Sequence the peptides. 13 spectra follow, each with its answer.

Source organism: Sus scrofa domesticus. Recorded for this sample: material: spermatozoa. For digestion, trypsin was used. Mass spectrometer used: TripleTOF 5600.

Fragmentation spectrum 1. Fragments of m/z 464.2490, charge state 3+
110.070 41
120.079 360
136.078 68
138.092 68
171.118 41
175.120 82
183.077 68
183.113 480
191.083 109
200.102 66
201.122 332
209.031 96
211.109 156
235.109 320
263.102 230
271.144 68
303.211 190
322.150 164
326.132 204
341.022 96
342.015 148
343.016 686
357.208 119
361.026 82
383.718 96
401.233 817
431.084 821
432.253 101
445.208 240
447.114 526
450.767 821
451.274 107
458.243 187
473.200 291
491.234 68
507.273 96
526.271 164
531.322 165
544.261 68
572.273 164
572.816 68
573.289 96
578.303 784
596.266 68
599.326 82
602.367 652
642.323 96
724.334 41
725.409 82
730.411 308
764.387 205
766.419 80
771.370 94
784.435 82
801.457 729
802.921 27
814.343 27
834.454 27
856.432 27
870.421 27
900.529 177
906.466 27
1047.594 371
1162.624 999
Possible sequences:
- EVDFVAQAVEKR, 0.99
Elemental formula: C61H99N17O20
Mass error: -0.0 ppm
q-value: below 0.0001
Assignments:
120.079: imm. F
175.120: y1
200.102: internal AQ
201.122: a2
211.109: b2-H2O
235.109: internal DF-CO
263.102: internal DF
303.211: y2
326.132: b3-H2O
357.208: y6-NH3(2+)
401.233: y7(2+)
432.253: y3
450.767: y8(2+)
458.243: parent-H2O(3+)
473.200: b4-H2O
531.322: y4
572.273: b5-H2O
572.816: y10-H2O(2+)
602.367: y5
730.411: y6
771.370: b7-H2O
784.435: y7-NH3
801.457: y7
900.529: y8
1047.594: y9
1162.624: y10

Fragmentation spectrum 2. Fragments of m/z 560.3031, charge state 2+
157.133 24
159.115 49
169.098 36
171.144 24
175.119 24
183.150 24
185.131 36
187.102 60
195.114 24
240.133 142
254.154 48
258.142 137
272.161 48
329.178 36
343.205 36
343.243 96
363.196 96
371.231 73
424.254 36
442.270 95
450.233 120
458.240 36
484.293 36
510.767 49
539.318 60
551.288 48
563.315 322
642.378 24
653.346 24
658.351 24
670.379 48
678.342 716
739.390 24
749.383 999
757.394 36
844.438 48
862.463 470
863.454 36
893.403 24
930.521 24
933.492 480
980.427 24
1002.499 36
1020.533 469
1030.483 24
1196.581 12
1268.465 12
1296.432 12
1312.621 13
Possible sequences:
- VSALADLSSTR, 0.99
Elemental formula: C46H82N14O18
Mass error: -1.3 ppm
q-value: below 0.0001
Assignments:
159.115: a2
169.098: b2-H2O
175.119: y1
240.133: b3-H2O
258.142: b3
272.161: internal SAL
363.196: y3
371.231: b4
424.254: b5-H2O
442.270: b5
450.233: y4
458.240: y9-H2O(2+)
510.767: y10(2+)
551.288: parent-H2O(2+)
563.315: y5
642.378: a7
670.379: b7
678.342: y6
739.390: b8-H2O
749.383: y7
757.394: b8
844.438: b9
862.463: y8
933.492: y9
1020.533: y10

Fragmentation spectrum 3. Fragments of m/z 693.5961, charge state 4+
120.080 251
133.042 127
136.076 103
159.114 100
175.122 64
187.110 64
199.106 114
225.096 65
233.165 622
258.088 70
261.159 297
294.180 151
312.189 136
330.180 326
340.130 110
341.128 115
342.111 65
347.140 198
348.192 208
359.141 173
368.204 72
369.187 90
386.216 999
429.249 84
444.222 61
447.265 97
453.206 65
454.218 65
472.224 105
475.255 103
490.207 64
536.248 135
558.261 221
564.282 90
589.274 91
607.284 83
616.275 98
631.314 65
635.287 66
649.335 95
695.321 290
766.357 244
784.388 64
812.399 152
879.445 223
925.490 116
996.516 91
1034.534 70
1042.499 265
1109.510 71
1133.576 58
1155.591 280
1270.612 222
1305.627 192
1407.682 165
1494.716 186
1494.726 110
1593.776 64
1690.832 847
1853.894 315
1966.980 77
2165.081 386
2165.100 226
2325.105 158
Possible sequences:
- FLSVC(cam)PTLYPVSHDLYLAHGDPNR, 0.99
Elemental formula: C126H187N33O36S
Mass error: +0.6 ppm
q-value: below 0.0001
Assignments:
120.080: imm. F
133.042: imm. C(cam)
136.076: imm. Y
175.122: y1
199.106: internal PT
225.096: internal SH
233.165: a2
261.159: b2
330.180: b3-H2O
341.128: internal C(cam)PT-H2O
347.140: internal SVC(cam)
348.192: b3
359.141: internal C(cam)PT
368.204: y3-H2O
369.187: y3-NH3
386.216: y3
429.249: b4-H2O
447.265: b4
453.206: internal SHDL
472.224: internal C(cam)PTL
475.255: internal PTLY
536.248: internal PVSHD
558.261: y5
564.282: y15(3+)
589.274: b5-H2O
607.284: b5
649.335: internal PVSHDL
695.321: y6
766.357: y7
879.445: y8
1034.534: y18(2+)
1042.499: y9
1155.591: y10
1270.612: y11
1407.682: y12
1494.716: y13
1593.776: y14
1690.832: y15
1853.894: y16
1966.980: y17
2165.081: y19
2325.105: y20

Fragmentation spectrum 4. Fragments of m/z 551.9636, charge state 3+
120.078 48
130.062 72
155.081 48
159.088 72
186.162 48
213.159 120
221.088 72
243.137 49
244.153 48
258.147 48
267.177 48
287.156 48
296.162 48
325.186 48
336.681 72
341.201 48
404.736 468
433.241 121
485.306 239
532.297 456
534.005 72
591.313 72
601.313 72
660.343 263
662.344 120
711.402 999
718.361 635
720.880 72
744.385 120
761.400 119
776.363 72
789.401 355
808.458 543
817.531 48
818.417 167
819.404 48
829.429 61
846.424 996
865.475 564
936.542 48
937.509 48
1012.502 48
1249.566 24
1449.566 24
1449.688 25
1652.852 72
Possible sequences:
- RFLDWAGPPEPLQK, 0.90
Elemental formula: C78H116N20O20
Mass error: +0.9 ppm
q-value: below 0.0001
Assignments:
155.081: internal GP
258.147: y2-NH3
433.241: y8(2+)
485.306: y4
662.344: internal PPEPLQ
711.402: y6
718.361: b5
789.401: b6
808.458: y7
846.424: b7
865.475: y8

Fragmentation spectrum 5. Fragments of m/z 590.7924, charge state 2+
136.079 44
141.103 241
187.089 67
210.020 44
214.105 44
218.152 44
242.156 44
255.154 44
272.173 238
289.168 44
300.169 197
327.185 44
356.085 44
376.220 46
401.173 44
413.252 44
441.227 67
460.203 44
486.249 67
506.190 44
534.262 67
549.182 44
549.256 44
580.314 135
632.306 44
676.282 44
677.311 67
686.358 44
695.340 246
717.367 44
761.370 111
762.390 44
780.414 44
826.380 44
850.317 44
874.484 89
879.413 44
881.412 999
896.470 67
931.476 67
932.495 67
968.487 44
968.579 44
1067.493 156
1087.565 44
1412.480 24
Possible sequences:
- LWWDGFASAK, 0.99
Elemental formula: C58H77N13O14
Mass error: -0.9 ppm
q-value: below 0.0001
Assignments:
218.152: y2
272.173: a2
300.169: b2
376.220: y4
486.249: b3
580.314: y6
695.340: y7
881.412: y8
1067.493: y9

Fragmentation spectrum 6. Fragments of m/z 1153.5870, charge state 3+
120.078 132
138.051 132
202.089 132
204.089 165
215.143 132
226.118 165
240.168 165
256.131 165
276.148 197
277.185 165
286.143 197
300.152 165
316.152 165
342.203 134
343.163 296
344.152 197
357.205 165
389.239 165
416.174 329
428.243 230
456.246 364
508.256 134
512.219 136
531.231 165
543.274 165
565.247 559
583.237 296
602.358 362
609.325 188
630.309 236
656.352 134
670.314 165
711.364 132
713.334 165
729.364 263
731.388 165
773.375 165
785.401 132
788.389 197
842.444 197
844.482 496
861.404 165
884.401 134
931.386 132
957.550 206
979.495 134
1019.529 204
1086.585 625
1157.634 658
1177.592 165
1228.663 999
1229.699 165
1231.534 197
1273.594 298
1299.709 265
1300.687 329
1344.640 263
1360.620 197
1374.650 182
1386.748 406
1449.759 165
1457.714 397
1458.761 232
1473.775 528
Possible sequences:
- ALADQTDTDKGDLLSNVDISSAAAEIIENVLEK, 0.90
Elemental formula: C146H244N38O58
Mass error: +2.3 ppm
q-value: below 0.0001
Assignments:
300.152: internal LAD
342.203: internal DLL
389.239: y3
416.174: internal ADQT
456.246: internal IENV
602.358: y5
729.364: b14(2+)
731.388: y6
842.444: y16-H2O(2+)
844.482: y7
931.386: b9
957.550: y8
1086.585: y9
1157.634: y10
1228.663: y11
1231.534: b12
1299.709: y12
1344.640: b13
1386.748: y13
1457.714: b14
1473.775: y14

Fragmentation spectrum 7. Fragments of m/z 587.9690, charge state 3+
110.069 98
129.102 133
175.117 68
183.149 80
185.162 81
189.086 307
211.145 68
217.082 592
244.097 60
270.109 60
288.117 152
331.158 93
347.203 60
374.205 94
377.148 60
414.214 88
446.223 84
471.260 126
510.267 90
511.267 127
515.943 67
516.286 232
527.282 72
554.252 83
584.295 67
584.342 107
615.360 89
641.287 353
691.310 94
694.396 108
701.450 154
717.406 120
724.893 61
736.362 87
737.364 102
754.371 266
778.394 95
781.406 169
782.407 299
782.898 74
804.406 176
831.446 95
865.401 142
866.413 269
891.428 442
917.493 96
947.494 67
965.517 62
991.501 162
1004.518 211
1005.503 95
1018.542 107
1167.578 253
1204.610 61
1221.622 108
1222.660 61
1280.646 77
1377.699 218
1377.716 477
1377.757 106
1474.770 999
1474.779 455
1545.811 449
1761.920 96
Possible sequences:
- SEAPPIYLHISSYER, 0.90
Elemental formula: C80H120N20O25
Mass error: +6.7 ppm
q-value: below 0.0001
Assignments:
110.069: imm. H
175.117: y1
183.149: internal PI-CO
189.086: a2
211.145: internal PI
217.082: b2
270.109: b3-H2O
288.117: b3
374.205: internal PIY
414.214: internal YLH
446.223: y7(2+)
471.260: internal PPIY
515.943: y13(3+)
554.252: y4
584.295: y9(2+)
584.342: internal PPIYL
641.287: y5
736.362: y6-H2O
754.371: y6
891.428: y7
1004.518: y8
1167.578: y9
1280.646: y10
1377.716: y11
1474.770: y12
1545.811: y13

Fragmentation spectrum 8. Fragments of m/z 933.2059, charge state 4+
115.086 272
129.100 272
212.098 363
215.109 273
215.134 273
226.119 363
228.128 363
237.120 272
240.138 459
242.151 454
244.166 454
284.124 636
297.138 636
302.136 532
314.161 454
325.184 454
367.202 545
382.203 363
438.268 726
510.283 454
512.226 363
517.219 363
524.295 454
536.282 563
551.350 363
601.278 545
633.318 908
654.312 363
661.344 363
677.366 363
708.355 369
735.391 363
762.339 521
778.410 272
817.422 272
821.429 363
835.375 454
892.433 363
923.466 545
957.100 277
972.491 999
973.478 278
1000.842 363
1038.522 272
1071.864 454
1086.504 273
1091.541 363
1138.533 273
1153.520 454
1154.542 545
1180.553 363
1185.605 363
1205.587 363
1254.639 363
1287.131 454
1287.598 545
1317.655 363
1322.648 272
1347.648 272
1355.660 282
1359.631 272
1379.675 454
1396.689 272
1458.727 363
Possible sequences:
- GTGTAETLLQNAYQAIHNELRGM(ox)SGQPLEGC(cam)TAPK, 0.90
Elemental formula: C156H253N47O55S2
Mass error: +1.6 ppm
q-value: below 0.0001
Assignments:
244.166: y2
517.219: b6
654.312: y18(3+)
762.339: y7
972.491: b10
1071.864: y29(3+)
1205.587: y22(2+)
1287.131: b24(2+)
1322.648: y24(2+)
1379.675: b26(2+)

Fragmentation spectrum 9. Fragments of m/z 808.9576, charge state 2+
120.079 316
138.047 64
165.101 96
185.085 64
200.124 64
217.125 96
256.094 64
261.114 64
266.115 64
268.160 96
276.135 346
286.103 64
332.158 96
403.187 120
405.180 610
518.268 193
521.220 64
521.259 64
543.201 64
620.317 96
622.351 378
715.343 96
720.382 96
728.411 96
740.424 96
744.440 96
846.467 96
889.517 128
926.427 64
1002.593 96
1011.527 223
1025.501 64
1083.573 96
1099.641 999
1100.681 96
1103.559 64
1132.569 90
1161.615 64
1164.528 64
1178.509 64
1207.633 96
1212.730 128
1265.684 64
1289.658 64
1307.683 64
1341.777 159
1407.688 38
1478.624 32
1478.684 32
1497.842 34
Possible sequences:
- FQEIPLGPLPPPSPK, 0.90
Elemental formula: C78H121N17O20
Mass error: +2.0 ppm
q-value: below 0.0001
Assignments:
120.079: imm. F
276.135: b2
405.180: b3
518.268: b4
622.351: y6
728.411: b6
889.517: y9
1002.593: y10
1099.641: y11
1212.730: y12
1341.777: y13

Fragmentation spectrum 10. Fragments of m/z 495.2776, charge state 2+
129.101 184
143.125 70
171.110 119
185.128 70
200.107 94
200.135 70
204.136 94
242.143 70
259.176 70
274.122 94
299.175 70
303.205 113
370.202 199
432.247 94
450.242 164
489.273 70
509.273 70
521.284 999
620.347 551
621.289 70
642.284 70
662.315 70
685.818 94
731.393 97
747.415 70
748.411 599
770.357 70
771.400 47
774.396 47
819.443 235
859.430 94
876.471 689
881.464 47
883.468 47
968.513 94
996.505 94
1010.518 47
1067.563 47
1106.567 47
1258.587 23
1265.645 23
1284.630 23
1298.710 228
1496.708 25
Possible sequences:
- LGAQVAQFR, 0.99
Elemental formula: C44H72N14O12
Mass error: -4.8 ppm
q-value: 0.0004
Assignments:
171.110: b2
370.202: b4
450.242: y3
521.284: y4
620.347: y5
731.393: y6-NH3
748.411: y6
819.443: y7
859.430: y8-NH3
876.471: y8

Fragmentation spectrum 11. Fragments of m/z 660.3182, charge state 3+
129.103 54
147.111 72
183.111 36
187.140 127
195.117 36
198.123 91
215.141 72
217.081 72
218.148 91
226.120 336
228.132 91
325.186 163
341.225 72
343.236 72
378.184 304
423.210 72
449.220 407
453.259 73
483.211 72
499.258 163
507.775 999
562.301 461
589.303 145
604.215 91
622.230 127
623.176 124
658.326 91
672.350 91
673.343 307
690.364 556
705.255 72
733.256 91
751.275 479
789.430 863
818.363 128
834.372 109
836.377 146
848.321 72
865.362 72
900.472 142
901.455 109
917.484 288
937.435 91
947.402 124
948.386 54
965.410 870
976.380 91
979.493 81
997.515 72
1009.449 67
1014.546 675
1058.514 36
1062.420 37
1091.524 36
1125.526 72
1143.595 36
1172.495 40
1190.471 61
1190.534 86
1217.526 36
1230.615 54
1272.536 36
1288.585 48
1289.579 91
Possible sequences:
- TLKMDC(cam)SEPQVQLAC(cam)AK, 0.99
Elemental formula: C81H139N23O28S3
Mass error: +0.3 ppm
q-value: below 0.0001
Assignments:
129.103: y1-H2O
147.111: y1
198.123: internal PQ-CO
215.141: b2
217.081: internal SE
218.148: y2
226.120: internal PQ
325.186: internal PQV
343.236: b3
378.184: y3
449.220: y4
483.211: b8(2+)
499.258: y9-NH3(2+)
507.775: y9(2+)
562.301: y5
589.303: b5
673.343: y6-NH3
690.364: y6
789.430: y7
818.363: b7-H2O
836.377: b7
900.472: y8-NH3
917.484: y8
947.402: b8-H2O
948.386: b8-NH3
965.410: b8
997.515: y9-NH3
1014.546: y9
1143.595: y10
1172.495: b10-H2O
1190.534: b10
1230.615: y11
1272.536: b11-NH3
1289.579: b11

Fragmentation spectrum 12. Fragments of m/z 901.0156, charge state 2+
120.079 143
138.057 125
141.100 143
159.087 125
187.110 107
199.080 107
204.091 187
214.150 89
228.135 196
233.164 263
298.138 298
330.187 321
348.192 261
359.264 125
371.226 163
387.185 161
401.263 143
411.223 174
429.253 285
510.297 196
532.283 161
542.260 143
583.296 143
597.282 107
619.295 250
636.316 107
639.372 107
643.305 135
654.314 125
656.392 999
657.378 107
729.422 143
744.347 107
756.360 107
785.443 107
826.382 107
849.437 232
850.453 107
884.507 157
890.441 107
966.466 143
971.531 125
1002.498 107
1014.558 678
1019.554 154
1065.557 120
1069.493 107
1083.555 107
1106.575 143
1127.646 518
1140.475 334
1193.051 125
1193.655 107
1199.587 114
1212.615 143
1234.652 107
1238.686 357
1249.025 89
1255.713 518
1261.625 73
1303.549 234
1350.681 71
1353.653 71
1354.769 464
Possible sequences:
- FLSVVQLNPFPAELVK, 0.90
Elemental formula: C87H137N19O22
Mass error: -1.1 ppm
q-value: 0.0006
Assignments:
120.079: imm. F
228.135: internal VQ
233.164: a2
298.138: internal PAE
330.187: b3-H2O
348.192: b3
359.264: y3
411.223: internal PAEL
429.253: b4-H2O
542.260: internal PFPAE
639.372: y6-NH3
656.392: y6
785.443: y7-H2O
1014.558: y9
1127.646: y10
1238.686: y11-NH3
1255.713: y11
1354.769: y12

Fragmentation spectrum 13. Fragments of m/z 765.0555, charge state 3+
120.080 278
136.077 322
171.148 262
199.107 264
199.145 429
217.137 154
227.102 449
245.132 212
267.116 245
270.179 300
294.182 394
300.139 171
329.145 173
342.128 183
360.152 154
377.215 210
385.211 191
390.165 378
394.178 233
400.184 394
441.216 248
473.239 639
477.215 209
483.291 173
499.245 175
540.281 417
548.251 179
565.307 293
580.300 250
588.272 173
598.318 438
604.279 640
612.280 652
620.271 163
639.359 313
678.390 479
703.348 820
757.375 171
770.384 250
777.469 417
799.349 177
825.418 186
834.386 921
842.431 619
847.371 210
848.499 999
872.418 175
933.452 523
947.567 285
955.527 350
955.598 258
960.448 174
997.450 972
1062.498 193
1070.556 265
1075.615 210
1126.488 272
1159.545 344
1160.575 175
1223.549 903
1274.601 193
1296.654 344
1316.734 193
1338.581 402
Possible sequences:
- QGQYAPMAIEEQVAVIYAGVR, 0.90
Elemental formula: C102H161N27O31S
Mass error: -5.5 ppm
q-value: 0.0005
Assignments:
136.077: imm. Y
477.215: b4
548.251: b5
565.307: y5
678.390: y6
777.469: y7
847.371: b8
848.499: y8
947.567: y9
960.448: b9
1075.615: y10